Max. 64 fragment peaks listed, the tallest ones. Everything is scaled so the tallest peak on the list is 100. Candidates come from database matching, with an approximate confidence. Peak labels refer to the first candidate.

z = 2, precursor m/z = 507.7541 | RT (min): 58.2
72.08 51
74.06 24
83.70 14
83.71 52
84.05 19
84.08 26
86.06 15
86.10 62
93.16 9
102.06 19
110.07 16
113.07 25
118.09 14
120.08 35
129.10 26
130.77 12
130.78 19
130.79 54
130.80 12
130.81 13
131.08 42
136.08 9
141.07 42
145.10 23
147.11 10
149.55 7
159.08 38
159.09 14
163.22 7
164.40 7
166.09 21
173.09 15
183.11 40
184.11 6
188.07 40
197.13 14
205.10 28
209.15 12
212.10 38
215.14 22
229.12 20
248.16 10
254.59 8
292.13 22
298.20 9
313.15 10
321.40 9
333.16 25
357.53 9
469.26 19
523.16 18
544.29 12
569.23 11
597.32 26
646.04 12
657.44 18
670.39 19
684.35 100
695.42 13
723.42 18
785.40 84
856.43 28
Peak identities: 166.09: y1 +F, 313.15: y2 +F, 469.26: y3 +R, 597.32: y4 +Q, 684.35: y5 +S, 785.40: y6 +T, 856.43: y7 +A, 159.08: b2 +GT, 141.07: b2-H2O, 212.10: b3-H2O, 131.08: a2, 74.06: imm(T), 84.05: imm(Q-NH3), 120.08: imm(F)
Candidate sequences:
1. GTATSQRFF [firm, 99%]
Formula: C45H67N13O14
Theoretical neutral mass: 1013.4930 Da
Bonds covered: 7 of 8
Species: Homo sapiens
Precursor neutral mass: 1013.494 Da
Order taken from the database: G1-T2

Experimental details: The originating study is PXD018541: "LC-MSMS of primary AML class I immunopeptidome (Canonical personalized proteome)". Organism: Homo sapiens. The study sought tumor-specific antigens for an anti-leukemia vaccine by deep profiling of MHC class I-presented peptides from primary acute myeloid leukemia samples of 19 patients. Immunopeptidomes were searched against personalized canonical proteomes derived from each patient's RNA sequencing. One patient sample was expanded as a xenograft tumor in immunodeficient mice. Conditions of this sample: material: leukemic blasts; clinical group: acute myeloid leukemia; extract: MHC class I peptides. Undigested sample; no protease applied. The spectra were recorded on Q Exactive HF.